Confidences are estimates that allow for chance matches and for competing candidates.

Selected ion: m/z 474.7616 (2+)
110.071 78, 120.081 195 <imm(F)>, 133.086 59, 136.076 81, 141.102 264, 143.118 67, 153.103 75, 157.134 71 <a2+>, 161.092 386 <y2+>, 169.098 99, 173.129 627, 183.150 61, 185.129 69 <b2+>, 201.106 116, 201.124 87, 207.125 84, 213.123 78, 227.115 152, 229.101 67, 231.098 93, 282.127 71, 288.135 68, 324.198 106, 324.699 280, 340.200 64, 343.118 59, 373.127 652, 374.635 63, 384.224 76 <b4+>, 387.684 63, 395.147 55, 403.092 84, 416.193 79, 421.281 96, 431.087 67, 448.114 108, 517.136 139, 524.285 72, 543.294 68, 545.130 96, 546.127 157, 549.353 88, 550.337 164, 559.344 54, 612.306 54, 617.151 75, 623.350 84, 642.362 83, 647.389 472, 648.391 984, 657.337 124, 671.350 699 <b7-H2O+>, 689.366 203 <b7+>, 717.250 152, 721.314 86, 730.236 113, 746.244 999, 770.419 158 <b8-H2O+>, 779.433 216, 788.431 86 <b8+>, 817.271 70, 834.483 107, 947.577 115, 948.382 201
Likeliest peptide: IAAQGFTVAA
P(correct): 90%
Calculated mass: 947.5076 Da
Mass error: +1.1 ppm
Explained intensity: 18%
Backbone bonds with an ion: 4 of 9
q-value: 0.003
Protein match: HIG1 domain family member 2A, mitochondrial (HIGD2A, Q9BW72)
Observed mass: 947.509 Da

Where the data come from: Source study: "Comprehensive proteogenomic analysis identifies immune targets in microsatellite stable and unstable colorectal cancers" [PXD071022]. The sample originates from Homo sapiens. Recorded for this sample: material: primary tumor tissue (colon); clinical group: colorectal adenocarcinoma; extract: HLA class I peptides (W6/32 immunoprecipitation). No enzymatic digestion preceded the measurement of these peptides. Run on Orbitrap Ascend.